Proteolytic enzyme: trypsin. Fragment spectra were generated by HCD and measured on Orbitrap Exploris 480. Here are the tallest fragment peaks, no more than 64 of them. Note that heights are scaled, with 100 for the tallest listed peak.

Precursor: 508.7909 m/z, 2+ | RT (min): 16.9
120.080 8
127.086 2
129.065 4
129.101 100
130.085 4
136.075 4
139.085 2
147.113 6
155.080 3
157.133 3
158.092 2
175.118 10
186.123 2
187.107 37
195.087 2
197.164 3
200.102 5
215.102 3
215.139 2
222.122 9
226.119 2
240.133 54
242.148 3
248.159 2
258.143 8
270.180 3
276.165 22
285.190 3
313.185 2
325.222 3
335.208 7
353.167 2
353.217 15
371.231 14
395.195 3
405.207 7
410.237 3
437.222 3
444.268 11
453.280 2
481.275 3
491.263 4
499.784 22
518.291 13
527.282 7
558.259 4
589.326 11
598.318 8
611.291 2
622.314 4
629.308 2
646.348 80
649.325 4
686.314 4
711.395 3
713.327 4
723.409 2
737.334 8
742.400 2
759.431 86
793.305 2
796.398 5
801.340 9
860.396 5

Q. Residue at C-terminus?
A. Arginine, i.e. R.

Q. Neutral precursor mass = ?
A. The m/z less the proton mass (1.00728), all multiplied by 2, is 1015.567 Da.

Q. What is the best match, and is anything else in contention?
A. EKLGAIETR - 0.99

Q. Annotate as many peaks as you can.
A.
  175.118 y1
  276.165 y2
  405.207 y3
  518.291 y4
  589.326 y5
  646.348 y6
  759.431 y7
  444.268 y8^2
  258.143 b2
  371.231 b3
  158.092 y1-NH3
  742.400 y7-NH3
  240.133 b2-H2O
  353.217 b3-H2O
  410.237 b4-H2O
  481.275 b5-H2O
  499.784 parent-H2O^2
  129.065 internal GA
  242.148 internal LGA

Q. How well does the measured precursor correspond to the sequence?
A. Theory gives m/z 508.7904; the error is then +1.0 ppm.

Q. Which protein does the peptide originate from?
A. Laminin subunit beta-1 (lam-1, O44565), residues 1277 to 1285.